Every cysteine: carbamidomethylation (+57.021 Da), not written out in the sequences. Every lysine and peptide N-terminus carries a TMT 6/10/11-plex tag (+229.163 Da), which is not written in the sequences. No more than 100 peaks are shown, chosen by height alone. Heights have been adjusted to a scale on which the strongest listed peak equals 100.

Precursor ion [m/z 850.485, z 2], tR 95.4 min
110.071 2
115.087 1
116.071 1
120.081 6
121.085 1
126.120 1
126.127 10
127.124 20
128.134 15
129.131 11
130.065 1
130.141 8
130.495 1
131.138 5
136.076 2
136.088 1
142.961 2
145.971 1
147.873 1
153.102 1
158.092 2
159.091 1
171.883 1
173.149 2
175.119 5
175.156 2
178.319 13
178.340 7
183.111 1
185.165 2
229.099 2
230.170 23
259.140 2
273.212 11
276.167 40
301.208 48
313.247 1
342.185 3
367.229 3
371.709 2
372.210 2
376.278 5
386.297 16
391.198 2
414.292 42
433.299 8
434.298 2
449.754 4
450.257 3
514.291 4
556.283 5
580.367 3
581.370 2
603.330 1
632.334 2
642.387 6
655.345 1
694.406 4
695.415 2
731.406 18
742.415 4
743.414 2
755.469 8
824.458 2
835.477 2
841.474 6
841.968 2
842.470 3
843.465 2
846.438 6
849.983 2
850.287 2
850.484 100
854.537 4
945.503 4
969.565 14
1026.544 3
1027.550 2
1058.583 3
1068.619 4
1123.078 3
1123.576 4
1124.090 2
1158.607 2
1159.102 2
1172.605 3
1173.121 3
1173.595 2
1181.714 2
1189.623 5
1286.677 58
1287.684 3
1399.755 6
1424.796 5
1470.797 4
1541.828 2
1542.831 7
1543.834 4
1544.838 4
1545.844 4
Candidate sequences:
- AIPMLVDVLQDTR	99%
Molecular formula: C72[13C]4H131N18[15N]O22S
Matched intensity: 77%
Backbone bonds with an ion: 12 of 12
Protein match: Deoxyhypusine hydroxylase (DOHH, Q9BU89)
Residues: 70-82
Organism: Homo sapiens
Order not shown by the fragments: none
Fragment annotation: reporter 126.120; reporter 126.127; reporter 127.124; reporter 128.134; reporter 129.131; reporter 130.141; reporter 131.138; y1-NH3 158.092; y1 175.119; int. PM 229.099; intact tag 230.170; y2-NH3 259.140; a1 273.212; y2 276.167; b1 301.208; int. IPM 342.185; a2 386.297; y3 391.198; b2 414.292; int. PMLVD 556.283; y5 632.334; b4 642.387; int. PMLVDV 655.345; y6 731.406; b5 755.469; precursor-H2O^2 841.474; precursor-H2O^2 13C 841.968; precursor-H2O^2 13C2 842.470; y7 846.438; precursor^2 850.484; b6 854.537; y8 945.503; b7 969.565; y9 1058.583; b8 1068.619; y10-NH3 1172.605; b9 1181.714; y10 1189.623; y11 1286.677; y11 13C 1287.684; y12 1399.755; b11 1424.796

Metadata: Species: Homo sapiens. The study tests whether reduced nicotinamide mononucleotide (NMNH) raises NAD+ and NADH more strongly than NMN and how it affects glycolysis, the TCA cycle and cell growth. Proteomics of human cultured cells treated with NMNH or control used TMT sixplex labelling, so each run holds a mix of conditions, apparently split into HPLC fractions. Experimental condition: material: cultured cells. Protease used: trypsin. Spectra were recorded on Orbitrap Fusion Lumos using HCD fragmentation.